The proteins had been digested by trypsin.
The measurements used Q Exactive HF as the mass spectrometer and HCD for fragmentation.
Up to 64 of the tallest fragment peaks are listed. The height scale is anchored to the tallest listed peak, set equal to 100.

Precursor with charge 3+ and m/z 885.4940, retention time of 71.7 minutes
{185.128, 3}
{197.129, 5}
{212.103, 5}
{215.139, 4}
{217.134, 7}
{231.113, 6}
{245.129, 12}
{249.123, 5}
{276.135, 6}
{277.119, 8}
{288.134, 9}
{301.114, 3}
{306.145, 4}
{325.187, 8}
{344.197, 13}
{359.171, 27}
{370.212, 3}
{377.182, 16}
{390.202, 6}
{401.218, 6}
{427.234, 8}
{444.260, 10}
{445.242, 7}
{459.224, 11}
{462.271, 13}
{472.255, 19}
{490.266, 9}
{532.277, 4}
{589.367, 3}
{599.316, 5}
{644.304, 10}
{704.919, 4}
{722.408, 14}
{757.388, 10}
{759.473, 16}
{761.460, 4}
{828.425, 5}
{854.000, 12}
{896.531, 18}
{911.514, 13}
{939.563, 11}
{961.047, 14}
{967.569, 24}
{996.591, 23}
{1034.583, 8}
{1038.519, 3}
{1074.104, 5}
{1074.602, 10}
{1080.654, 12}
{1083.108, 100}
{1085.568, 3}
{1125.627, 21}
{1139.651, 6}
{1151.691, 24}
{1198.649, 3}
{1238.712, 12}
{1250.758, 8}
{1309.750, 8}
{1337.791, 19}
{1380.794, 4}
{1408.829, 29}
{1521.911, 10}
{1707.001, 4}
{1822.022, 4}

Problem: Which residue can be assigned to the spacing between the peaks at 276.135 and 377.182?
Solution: Difference 101.047, in line with threonine (T) (residue mass 101.048).

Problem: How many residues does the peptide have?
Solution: Residues: 26.

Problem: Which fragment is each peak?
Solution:
y5+ 589.367
y7+ +GL 759.473
y8+ +H 896.531
y9+ +A 967.569
y10+ +I 1080.654
y11+ +A 1151.691
y12+ +V 1250.758
y13+ +S 1337.791
y14+ +A 1408.829
y14++ 704.919
y15+ +I 1521.911
y15++ 761.460
y17+ +GQ 1707.001
y17++ 854.000
y18+ +D 1822.022
y18++ 911.514
y19++ +V 961.047
y20++ +F 1034.583
y21++ +P 1083.108
y22++ +L 1139.651
b3+ +AGF 276.135
b4+ +T 377.182
b5+ +L 490.266
y21-H2O++ 1074.104
y21-NH3++ 1074.602
b4-H2O+ 359.171
b5-H2O+ 472.255
a5+ 462.271
int(IA) 185.128
int(TL-H2O) 197.129
int(TL) 215.139
int(PF-CO) 217.134
int(FT-H2O) 231.113
int(PF) 245.129
int(FT) 249.123
int(GFT-H2O) 288.134
int(DGQ) 301.114
int(GFT) 306.145
int(PFV) 344.197
int(PFVD) 459.224
int(PFVDGQ) 644.304

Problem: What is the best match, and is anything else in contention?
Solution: AGFTLPFVDGQIASVAIAHGLTLVTR [confident, 99%]

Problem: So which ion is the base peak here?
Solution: m/z 1083.108 is identified as y21++, representing the last 21 residues (PFVDGQIASVAIAHGLTLVTR), charge 2+.

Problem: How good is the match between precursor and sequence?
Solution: m/z calculated: 885.4937. Resulting error: +0.4 ppm.

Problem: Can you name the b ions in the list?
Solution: b3, b4 and b5.

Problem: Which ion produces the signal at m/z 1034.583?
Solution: m/z 1034.583 is labelled y20++, which refers to the last 20 residues (FVDGQIASVAIAHGLTLVTR), charge 2+.